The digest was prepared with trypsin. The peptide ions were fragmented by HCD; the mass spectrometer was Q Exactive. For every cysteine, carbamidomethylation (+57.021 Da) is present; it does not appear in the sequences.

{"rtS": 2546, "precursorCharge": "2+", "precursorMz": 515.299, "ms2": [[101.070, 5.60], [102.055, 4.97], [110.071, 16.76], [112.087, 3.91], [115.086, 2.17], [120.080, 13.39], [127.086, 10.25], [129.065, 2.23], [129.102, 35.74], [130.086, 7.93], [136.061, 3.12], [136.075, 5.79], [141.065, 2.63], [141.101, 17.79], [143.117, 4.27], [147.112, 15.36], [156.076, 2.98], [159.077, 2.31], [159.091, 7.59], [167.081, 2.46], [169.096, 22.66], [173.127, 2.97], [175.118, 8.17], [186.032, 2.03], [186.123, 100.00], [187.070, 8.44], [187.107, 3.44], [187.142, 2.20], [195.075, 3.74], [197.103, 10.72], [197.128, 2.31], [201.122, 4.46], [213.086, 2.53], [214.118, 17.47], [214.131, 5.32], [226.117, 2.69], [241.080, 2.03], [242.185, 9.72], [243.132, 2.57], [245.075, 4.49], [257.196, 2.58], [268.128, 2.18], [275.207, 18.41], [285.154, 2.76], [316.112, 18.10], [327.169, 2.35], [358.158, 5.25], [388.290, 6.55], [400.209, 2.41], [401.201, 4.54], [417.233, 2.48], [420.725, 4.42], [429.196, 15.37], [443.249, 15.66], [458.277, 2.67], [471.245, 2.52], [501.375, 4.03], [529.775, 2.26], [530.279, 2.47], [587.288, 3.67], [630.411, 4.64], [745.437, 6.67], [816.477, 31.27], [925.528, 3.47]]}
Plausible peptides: {"NVADEIIKK": "99%"}
Formula: C45H80N12O15 | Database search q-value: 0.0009
What each peak is:
imm E	102.055
y1-H2O	129.102
y1-NH3	130.086
y1	147.112
a2	186.123
b2	214.118
y2-H2O	257.196
b3-NH3	268.128
y2	275.207
b3	285.154
int(ADE)	316.112
int(DEI)	358.158
y3	388.290
int(ADEI)	429.196
y8(2+)	458.277
int(DEII)	471.245
y4	501.375
y5	630.411
y6	745.437
y7	816.477